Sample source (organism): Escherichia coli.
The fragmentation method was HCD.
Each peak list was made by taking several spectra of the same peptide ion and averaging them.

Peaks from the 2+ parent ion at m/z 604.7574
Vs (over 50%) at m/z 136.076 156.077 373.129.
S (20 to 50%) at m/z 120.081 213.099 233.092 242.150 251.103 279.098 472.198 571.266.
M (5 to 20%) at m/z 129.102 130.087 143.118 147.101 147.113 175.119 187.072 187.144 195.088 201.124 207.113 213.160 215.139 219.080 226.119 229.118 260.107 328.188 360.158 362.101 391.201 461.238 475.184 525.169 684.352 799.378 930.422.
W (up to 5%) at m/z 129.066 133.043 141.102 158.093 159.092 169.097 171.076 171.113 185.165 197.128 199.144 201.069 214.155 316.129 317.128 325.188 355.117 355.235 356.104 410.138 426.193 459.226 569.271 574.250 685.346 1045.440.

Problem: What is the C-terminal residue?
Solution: Histidine [H].

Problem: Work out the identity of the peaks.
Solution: 133.043: imm. C(cam), 136.076: imm. Y, 156.077: y_1, 185.165: int(LV-CO), 195.088: y_2-H2O, 199.144: int(VV), 201.124: int(DL-CO), 213.099: y_2, 213.160: int(LV), 229.118: int(DL), 251.103: a_2, 260.107: int(VC(+57.02)), 279.098: b_2, 317.128: int(VC(+57.02)G), 328.188: int(DLV), 355.117: y_3-H2O, 360.158: int(MDL), 362.101: int(DMD), 373.129: y_3, 410.138: b_3, 459.226: int(MDLV), 472.198: y_4, 475.184: int(DMDL), 525.169: b_4, 571.266: y_5, 684.352: y_6, 685.346: y_6 iso1, 799.378: y_7, 930.422: y_8, 1045.440: y_9

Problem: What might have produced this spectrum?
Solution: YDMDLVVC(+57.02)GH, very strong

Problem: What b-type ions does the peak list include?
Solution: b2, b3 and b4.

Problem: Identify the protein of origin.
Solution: Universal stress protein A (uspA, P0AED0), residues 102 to 111.